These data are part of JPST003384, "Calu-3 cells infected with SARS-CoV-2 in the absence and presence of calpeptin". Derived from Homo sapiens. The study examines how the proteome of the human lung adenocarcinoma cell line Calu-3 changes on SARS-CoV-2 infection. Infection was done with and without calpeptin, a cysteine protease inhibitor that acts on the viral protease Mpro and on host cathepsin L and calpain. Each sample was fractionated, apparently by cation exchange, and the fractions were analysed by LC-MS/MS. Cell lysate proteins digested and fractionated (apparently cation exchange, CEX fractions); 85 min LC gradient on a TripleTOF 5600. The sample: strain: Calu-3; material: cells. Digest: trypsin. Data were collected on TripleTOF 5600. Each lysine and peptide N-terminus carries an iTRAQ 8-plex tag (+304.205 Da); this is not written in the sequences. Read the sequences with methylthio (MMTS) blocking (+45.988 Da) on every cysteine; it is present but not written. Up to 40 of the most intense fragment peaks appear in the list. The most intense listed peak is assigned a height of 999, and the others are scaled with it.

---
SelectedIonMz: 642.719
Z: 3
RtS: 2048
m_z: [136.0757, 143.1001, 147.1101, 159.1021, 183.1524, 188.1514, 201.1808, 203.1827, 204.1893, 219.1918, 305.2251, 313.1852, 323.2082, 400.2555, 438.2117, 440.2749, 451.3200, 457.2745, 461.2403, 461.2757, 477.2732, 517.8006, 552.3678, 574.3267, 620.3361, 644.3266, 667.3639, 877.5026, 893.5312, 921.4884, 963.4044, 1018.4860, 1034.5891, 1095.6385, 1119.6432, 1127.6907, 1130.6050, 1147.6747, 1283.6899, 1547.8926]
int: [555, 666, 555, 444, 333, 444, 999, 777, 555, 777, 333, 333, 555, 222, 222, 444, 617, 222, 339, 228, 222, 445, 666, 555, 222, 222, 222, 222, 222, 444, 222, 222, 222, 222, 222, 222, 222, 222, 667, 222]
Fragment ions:
mz,ion
451.32,y1
552.37,y2
921.49,b5
1034.59,b6
517.80,b6 2+
1147.67,b7
574.33,b7 2+
323.21,b3-H2O 2+
Best hit: TRTEELIVQTK
Chance of being right: 95%
Calculated monoisotopic mass: 1925.1407 Da | Explained intensity: 24% | Source protein: Neurolysin, mitochondrial (NLN, Q9BYT8) | Protein positions: 59-69 | Protein's organism: Homo sapiens | Residues whose order the peaks leave open: T1-E5, V8-Q9